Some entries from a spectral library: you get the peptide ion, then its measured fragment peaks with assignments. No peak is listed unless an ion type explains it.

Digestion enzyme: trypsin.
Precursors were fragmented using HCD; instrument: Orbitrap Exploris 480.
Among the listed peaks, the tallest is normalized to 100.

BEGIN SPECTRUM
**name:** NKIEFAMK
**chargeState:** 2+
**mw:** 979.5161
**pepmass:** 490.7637
m/e, Abundance, label
120.080, 34, imm F
129.102, 100, y1-H2O
130.086, 32, y1-NH3
147.112, 62, y1
226.118, 12, b2-NH3
243.139, 7, b4^2
260.143, 2, y2-H2O
278.152, 8, y2
339.202, 2, b3-NH3
348.156, 3, internal-EFA
349.193, 5, y3
356.228, 4, b3
390.202, 5, internal-IEF
425.229, 3, y7-NH3^2
433.746, 3, y7^2
461.239, 5, internal-IEFA
482.254, 4, precursor-NH3^2
496.257, 8, y4
607.295, 2, y5-H2O
625.300, 14, y5
738.382, 26, y6
END SPECTRUM
Confidence: 99%

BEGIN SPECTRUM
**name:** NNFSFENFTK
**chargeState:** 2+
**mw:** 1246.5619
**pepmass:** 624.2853
m/e, Abundance, label
120.080, 100, imm F
129.102, 29, y1-H2O
130.085, 13, y1-NH3
147.112, 26, y1
201.097, 20, a2
207.112, 11, internal-FS-CO
211.082, 4, b2-H2O
212.065, 55, b2-NH3
217.097, 5, internal-FS-H2O
221.128, 3, internal-FT-CO
226.082, 4, internal-EN-H2O
229.092, 84, b2
230.148, 6, y2-H2O
234.122, 18, internal-NF-CO
235.105, 12, internal-FS
244.090, 8, internal-EN
248.159, 29, y2
249.122, 4, internal-FT
262.117, 14, internal-NF
277.116, 8, internal-FE
359.133, 20, b3-NH3
363.163, 5, internal-NFT
373.149, 6, internal-FEN-H2O
376.159, 19, b3
391.157, 18, internal-FEN
395.227, 21, y3
446.164, 6, b4-NH3
478.192, 9, internal-SFEN
492.247, 7, y4-NH3
509.270, 30, y4
538.226, 3, internal-FENF
620.299, 11, y5-H2O
638.311, 27, y5
785.378, 43, y6
854.403, 5, y7-H2O
855.387, 9, y7-NH3
872.410, 73, y7
1001.467, 3, y8-H2O
1019.477, 29, y8
1116.489, 5, y9-NH3
END SPECTRUM
Confidence: 99%

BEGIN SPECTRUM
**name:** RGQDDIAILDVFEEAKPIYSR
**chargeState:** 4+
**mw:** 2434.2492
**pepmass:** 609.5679
m/e, Abundance, label
120.080, 20, imm F
157.108, 1, y1-H2O
157.133, 12, internal-IA-CO
175.118, 6, y1
183.149, 1, internal-PI-CO
185.127, 8, internal-IA
187.107, 11, internal-DV-CO
199.179, 9, internal-IL-CO
200.138, 7, internal-AK
201.123, 4, internal-DI-CO
211.144, 1, internal-PI
215.102, 8, internal-DV
219.148, 4, internal-VF-CO
227.175, 4, internal-IL
229.117, 11, internal-DI
247.143, 4, internal-VF
249.124, 5, internal-FE-CO
259.091, 3, internal-EE
262.151, 3, y2
277.117, 12, internal-FE
286.622, 4, b5^2
298.212, 2, internal-IAI
318.180, 1, y5^2
328.183, 7, internal-LDV
330.128, 2, internal-EEA
342.200, 10, internal-ILD
343.163, 2, b6^2
362.170, 5, internal-DVF
376.183, 2, internal-VFE
378.684, 7, b7^2
406.160, 7, internal-FEE
408.188, 2, y3-NH3
413.238, 3, internal-DIAI
425.210, 5, y3
440.188, 3, b4-NH3
457.213, 11, b4
473.260, 3, y8-H2O^2
477.198, 4, internal-FEEA
482.265, 3, y8^2
491.212, 4, internal-DVFE
505.225, 2, internal-VFEE
537.782, 3, y9-H2O^2
546.785, 10, y9^2
555.215, 4, b5-NH3
572.240, 100, b5
611.315, 1, y10-H2O^2
617.336, 1, y5-H2O
618.325, 3, y5-NH3
620.325, 26, y10^2
635.348, 75, y5
657.324, 2, a6
669.852, 18, y11^2
685.323, 47, b6
718.368, 2, y12-H2O^2
727.367, 34, y12^2
739.340, 1, b7-NH3
756.360, 89, b7
763.442, 21, y6
783.907, 31, y13^2
834.479, 29, y7
840.452, 6, y14^2
841.450, 15, a8
869.445, 30, b8
875.973, 4, y15^2
876.471, 5, y15^2 13C
945.508, 1, y8-H2O
963.522, 23, y8
1074.549, 3, y9-H2O
1092.565, 25, y9
1097.553, 5, b10
1222.607, 1, y10-NH3
1239.629, 22, y10
1453.725, 3, y12
END SPECTRUM
Confidence: 99%

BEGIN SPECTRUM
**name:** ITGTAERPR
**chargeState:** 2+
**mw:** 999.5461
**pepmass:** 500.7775
m/e, Abundance, label
112.086, 10, imm R-NH3
131.081, 3, internal-TG-CO
157.107, 2, y1-H2O
159.075, 6, internal-TG
175.118, 20, y1
187.143, 51, a2
197.127, 6, b2-H2O
215.138, 30, b2
230.112, 2, internal-GTA
242.113, 2, internal-TGT-H2O
254.149, 9, b3-H2O
255.144, 2, y2-NH3
260.123, 4, internal-TGT
272.170, 29, y2
314.677, 3, y5^2
331.158, 3, internal-TGTA
355.198, 2, b4-H2O
356.195, 4, b7-H2O^2
365.200, 7, b7^2
373.209, 2, b4
384.704, 2, y7-H2O^2
385.199, 2, y7-NH3^2
393.712, 30, y7^2
411.242, 7, y3-NH3
428.270, 16, y3
435.229, 11, y8-H2O^2
444.236, 100, y8^2
491.772, 32, precursor-H2O^2
540.290, 12, y4-NH3
557.312, 5, y4
573.286, 3, b6
611.322, 16, y5-NH3
628.351, 13, y5
768.411, 4, y7-H2O
769.393, 55, y7-NH3
786.418, 55, y7
826.435, 9, b8
869.450, 7, y8-H2O
870.439, 46, y8-NH3
887.465, 48, y8
END SPECTRUM
Confidence: 99%